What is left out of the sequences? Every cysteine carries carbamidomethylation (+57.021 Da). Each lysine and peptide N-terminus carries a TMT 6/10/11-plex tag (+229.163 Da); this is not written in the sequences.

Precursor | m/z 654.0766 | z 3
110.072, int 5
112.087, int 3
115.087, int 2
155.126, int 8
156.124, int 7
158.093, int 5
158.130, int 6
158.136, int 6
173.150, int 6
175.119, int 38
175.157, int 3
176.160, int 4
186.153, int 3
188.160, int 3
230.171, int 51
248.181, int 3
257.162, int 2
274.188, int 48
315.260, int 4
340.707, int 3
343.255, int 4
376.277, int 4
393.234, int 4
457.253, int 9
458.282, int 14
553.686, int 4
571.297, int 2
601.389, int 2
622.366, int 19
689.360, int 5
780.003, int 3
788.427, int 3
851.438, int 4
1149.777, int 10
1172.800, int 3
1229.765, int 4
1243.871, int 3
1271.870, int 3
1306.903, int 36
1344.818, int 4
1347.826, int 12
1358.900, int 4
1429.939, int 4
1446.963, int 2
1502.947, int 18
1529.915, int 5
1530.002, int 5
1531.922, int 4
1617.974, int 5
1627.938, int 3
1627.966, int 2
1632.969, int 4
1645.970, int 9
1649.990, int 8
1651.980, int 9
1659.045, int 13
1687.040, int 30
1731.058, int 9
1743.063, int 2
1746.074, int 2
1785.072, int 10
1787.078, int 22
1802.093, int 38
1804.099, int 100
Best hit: LDKKVSAQEVR - 99%
Modifications: only the fixed ones | Precursor mass error: -0.3 ppm | Intensity explained: 39% | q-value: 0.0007 | Source protein: Ezrin (EZR, P15311) | Protein positions: 61-71 | Order taken from the database: Q8-E9
Fragment assignments:
y1 175.119
y2 274.188
y6 689.360
y7 788.427
y9 1502.947
y10 1617.974
b1 343.255
b2 458.282
b4 1172.800
b5 1271.870
b6 1358.900
b7 1429.939
b9 1687.040
y1-NH3 158.093
y2-NH3 257.162
a1 315.260
a5 1243.871
a9 1659.045
immonium R-NH3 112.087
tag ion 230.171

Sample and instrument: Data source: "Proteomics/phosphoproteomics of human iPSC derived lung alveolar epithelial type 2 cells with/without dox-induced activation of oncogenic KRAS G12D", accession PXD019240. organism=Homo sapiens. Recorded for this sample: strain: iPSC line with NKX2-1 GFP and SFTPC tdTomato reporters; material: iPSC-derived alveolar epithelial type 2 cells; genotype: doxycycline-inducible KRAS G12D in AAVS1; extract: whole proteome; tmt mix: doxycycline vs vehicle. The proteins were cleaved with trypsin. Instrument used: Q Exactive HF-X. Fragments with a clear isotope pattern were recalculated as singly charged ions.